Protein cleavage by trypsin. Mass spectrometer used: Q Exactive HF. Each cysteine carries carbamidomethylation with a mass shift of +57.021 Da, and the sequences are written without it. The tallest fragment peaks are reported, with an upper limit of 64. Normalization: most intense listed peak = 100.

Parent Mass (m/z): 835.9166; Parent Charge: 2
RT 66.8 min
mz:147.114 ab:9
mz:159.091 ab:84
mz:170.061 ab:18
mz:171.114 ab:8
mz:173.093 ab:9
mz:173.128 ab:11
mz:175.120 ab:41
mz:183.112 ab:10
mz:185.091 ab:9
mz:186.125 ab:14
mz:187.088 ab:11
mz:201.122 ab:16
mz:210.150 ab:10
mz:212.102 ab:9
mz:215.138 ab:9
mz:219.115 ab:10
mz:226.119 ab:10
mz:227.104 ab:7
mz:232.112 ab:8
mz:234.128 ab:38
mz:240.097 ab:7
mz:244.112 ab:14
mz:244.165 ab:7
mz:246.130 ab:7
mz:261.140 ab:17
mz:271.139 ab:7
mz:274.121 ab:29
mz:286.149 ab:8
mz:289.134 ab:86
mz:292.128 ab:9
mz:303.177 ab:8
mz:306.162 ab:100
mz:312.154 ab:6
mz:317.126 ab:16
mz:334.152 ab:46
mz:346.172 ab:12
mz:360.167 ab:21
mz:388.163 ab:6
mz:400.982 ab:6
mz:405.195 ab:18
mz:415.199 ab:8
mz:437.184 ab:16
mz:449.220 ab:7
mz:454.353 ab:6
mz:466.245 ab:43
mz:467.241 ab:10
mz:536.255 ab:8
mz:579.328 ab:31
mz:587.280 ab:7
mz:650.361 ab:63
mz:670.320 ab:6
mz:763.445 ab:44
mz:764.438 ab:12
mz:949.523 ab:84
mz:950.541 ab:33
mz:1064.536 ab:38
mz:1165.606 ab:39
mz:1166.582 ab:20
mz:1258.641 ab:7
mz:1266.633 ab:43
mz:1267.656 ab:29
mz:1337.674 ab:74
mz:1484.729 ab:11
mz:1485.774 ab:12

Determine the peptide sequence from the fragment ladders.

Neutral precursor mass: 1669.819 Da, from m/z 835.9166 at charge 2+.

From a start of water plus a proton (19.018), the y ions read from the C-terminal end:
y1 175.120: +156.102 = R
y2 303.177: +128.057 = Q
y3 466.245: +163.068 = Y
y4 579.328: +113.083 = L/I
y5 650.361: +71.033 = A
y6 763.445: +113.084 = L/I
y7 949.523: +186.078 = W
y8 1064.536: +115.013 = D
y10 1266.633: +202.097 = possibly A + M, or T + T
y11 1337.674: +71.041 = A
y12 1484.729: +147.055 = F
Remaining mass between the last y ion and MH+: 186.10 = W

Take a proton (1.007) as the start and read the b series from the N-terminus:
b2 334.152: +333.145 = possibly F + W
b3 405.195: +71.043 = A

Sequence with mass gaps: WFA[202.097]DWLALYQR. I and L are not distinguished.

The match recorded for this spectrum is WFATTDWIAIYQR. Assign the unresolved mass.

- TT: calculated 202.095, observed 202.097
Total: 1669.825 Da calculated, 1669.819 Da from the precursor.

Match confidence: 0.99
Marked peaks: immonium W at 159.09, int. AT at 173.09, y1+ at 175.12, y2-NH3+ at 286.15, int. YQ at 292.13, y2+ at 303.18, a2+ at 306.16, b2+ at 334.15, b3+ at 405.20, int. DWI at 415.20, y3-NH3+ at 449.22, y3+ at 466.25, y4+ at 579.33, y5+ at 650.36, y6+ at 763.45, y7+ at 949.52, y8+ at 1064.54, y9+ at 1165.61, y10+ at 1266.63, y11+ at 1337.67, y12+ at 1484.73